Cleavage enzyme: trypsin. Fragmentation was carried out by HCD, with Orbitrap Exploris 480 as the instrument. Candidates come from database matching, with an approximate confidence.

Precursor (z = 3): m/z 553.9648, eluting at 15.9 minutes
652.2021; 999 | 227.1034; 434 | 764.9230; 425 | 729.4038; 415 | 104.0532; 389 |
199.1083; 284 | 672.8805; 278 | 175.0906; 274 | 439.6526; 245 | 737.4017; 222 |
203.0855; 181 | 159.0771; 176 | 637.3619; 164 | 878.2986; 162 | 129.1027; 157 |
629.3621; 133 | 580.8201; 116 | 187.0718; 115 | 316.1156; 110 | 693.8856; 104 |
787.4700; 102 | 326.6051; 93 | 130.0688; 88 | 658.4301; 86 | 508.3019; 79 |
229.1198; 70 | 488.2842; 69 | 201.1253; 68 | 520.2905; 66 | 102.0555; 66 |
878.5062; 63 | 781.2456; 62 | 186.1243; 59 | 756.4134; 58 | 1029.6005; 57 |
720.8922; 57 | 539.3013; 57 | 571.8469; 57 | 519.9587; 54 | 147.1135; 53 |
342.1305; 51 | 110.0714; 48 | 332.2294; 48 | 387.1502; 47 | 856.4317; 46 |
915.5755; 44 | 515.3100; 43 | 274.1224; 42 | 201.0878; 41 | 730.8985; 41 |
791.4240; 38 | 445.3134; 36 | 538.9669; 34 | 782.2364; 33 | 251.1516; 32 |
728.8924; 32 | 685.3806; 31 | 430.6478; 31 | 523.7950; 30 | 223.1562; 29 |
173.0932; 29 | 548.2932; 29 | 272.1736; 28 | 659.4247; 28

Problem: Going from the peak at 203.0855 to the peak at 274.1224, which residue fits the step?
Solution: Gap: 71.0369 | Match: alanine (A) | Residue mass: 71.0371

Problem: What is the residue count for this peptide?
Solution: Peptide length = 16 residues.

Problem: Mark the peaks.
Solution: y1+ at 147.11; y3+ at 332.23; y4+ at 445.31; y4++ at 223.16; y7+ at 658.43; y8+ at 787.47; y9+ at 915.58; y10+ at 1029.60; y10++ at 515.31; y11++ at 571.85; y12++ at 629.36; y13++ at 693.89; y14++ at 729.40; y15++ at 764.92; b2+ at 203.09; b3+ at 274.12; y1-H2O+ at 129.10; y13-NH3++ at 685.38; y14-NH3++ at 720.89; y15-NH3++ at 756.41; a2+ at 175.09; prec-NH3+++ at 548.29; int. AED at 316.12; int. AAED at 387.15; Imm-E at 102.06; Imm-M at 104.05

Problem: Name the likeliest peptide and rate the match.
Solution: MAAEDLNKEGGVLGKK
How sure: very strong, 99%

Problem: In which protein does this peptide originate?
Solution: Branched-chain amino acid transport system substrate-binding protein (SAMN02745219_00112, A0A1M6ADM6, Desulfofundulus thermosubterraneus), residues 70 to 85.

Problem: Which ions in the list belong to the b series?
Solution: b2 and b3.